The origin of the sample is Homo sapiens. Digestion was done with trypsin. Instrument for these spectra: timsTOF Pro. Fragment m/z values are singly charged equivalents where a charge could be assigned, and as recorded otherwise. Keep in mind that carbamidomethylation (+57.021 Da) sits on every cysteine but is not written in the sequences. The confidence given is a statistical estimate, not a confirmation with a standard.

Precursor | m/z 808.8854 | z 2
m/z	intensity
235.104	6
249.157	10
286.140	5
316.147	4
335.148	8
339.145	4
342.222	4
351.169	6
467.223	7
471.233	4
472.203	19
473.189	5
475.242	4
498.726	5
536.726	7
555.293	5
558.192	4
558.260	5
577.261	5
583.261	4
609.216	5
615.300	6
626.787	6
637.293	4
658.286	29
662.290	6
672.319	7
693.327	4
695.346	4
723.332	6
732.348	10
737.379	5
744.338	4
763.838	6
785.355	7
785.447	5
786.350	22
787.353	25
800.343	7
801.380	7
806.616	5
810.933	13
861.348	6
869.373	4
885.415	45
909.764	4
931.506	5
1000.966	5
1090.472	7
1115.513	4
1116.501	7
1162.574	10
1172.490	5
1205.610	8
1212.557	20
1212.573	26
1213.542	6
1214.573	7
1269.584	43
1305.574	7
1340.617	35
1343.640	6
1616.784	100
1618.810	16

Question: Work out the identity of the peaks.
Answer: a2 249.157, y2 335.148, y3 472.203, y7-H2O 2+ 498.726, y8 2+ 558.260, y10-NH3 2+ 626.787, y4 658.286, y11-NH3 2+ 662.290, b7 732.348, y5 786.350, y6 885.415, y8 1115.513, y9 1212.557, y10 1269.584, y11 1340.617

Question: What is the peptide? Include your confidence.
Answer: LYAGPTEVQWHCR [99%]

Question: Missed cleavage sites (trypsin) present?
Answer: None present.

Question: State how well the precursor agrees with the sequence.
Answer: Compared with the calculated m/z (808.8855), the error amounts to -0.2 ppm.

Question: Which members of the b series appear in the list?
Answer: b7.